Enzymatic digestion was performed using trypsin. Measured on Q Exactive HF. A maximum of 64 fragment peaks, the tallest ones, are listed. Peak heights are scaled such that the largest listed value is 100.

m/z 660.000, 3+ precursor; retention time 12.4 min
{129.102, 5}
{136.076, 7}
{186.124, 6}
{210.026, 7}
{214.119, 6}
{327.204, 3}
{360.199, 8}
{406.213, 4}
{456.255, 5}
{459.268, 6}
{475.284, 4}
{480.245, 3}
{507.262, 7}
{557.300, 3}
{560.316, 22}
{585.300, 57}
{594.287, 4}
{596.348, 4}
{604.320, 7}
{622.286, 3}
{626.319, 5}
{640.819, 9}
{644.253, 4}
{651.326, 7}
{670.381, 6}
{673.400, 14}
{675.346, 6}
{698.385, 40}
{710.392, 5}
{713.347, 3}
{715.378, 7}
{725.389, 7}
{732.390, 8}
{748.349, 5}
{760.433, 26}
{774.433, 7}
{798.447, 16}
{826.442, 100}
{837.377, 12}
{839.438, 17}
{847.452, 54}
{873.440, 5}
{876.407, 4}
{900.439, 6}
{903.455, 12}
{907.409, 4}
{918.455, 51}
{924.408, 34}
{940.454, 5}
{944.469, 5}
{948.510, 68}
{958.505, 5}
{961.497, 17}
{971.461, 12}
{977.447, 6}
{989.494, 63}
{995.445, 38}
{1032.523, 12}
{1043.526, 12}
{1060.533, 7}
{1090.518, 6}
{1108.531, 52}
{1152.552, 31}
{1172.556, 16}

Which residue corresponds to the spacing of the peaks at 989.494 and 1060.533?
The separation is 71.039, consistent with alanine (A) at residue mass 71.037.

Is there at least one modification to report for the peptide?
Negative.

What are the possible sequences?
LRDAELQYAADQEEAKK
Certainty: confident

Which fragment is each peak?
mz,ion
129.102,y1-H2O
136.076,imm(Y)
456.255,b4
475.284,y4
557.300,a5
585.300,b5
604.320,y5
640.819,y11^2+
698.385,b6
732.390,y6
798.447,a7
826.442,b7
900.439,y8-H2O
918.455,y8
971.461,y9-H2O
989.494,b8
1043.526,b9-NH3
1060.533,b9
1152.552,y10

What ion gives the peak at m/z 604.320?
m/z 604.320 is assigned as y5, that is, the last 5 residues (EEAKK), charge 1+.

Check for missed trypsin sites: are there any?
Uncut after R2 and K16; total 2.

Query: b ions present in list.
b4, b5, b6, b7, b8 and b9.